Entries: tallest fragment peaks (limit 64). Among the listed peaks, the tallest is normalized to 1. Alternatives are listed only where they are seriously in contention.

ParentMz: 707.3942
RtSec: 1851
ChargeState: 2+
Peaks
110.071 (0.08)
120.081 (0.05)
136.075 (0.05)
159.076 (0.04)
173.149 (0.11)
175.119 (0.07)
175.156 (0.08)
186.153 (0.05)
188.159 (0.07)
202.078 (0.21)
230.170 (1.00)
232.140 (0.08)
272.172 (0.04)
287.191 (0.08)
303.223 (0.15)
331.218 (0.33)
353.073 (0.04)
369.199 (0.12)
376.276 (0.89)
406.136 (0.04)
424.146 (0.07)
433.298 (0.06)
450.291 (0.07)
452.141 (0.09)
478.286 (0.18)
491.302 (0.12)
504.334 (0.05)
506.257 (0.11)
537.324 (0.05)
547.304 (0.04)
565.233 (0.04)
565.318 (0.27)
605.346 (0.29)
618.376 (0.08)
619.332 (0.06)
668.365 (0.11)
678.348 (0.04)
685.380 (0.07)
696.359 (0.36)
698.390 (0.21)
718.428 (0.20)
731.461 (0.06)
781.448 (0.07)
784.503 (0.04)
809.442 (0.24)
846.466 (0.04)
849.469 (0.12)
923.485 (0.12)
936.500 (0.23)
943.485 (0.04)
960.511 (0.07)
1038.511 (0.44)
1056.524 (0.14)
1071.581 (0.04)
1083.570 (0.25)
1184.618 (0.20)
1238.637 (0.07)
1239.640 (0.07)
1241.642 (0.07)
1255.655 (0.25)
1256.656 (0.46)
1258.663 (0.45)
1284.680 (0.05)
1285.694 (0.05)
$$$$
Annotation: 376.276 y1 +K[+229.1629]; 491.302 y2 +D; 605.346 y3 +N; 718.428 y4 +I; 849.469 y5 +M; 936.500 y6 +S; 1083.570 y7 +F; 331.218 b1 +[+229.1629]-T; 478.286 b2 +F; 565.318 b3 +S; 696.359 b4 +M; 809.442 b5 +I; 923.485 b6 +N; 1038.511 b7 +D; 547.304 b3-H2O; 678.348 b4-H2O; 303.223 a1; 450.291 a2; 537.324 a3; 668.365 a4; 781.448 a5; 698.390 precursor-H2O^2+; 120.081 immonium F; 230.170 whole tag
Top candidate: [+229.1629]-TFSMINDK[+229.1629]
Estimated confidence: 99%
Mods: a TMT 6/10/11-plex tag on the N-terminus and a TMT 6/10/11-plex tag on K8
Chemical formula: C57[13C]8H106N12[15N]2O18S
Monoisotopic mass: 1412.7739 Da
Precursor mass error: -0.1 ppm
Intensity explained: 60%
Observed mass: 1412.774 Da
Order not fixed by the main ion series: none

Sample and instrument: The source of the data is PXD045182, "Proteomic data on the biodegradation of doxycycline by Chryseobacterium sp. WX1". Organism of origin: Chryseobacterium sp. P567. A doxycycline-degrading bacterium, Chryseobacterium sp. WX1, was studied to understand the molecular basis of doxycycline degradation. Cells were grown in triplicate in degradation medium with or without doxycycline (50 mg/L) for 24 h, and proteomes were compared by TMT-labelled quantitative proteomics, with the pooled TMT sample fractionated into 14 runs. Sample conditions: strain: WX1; material: cells; time: 24 h; medium: doxycycline degradation medium. Enzyme: trypsin. The mass spectrometer used was Orbitrap Exploris 480, with HCD as the fragmentation method.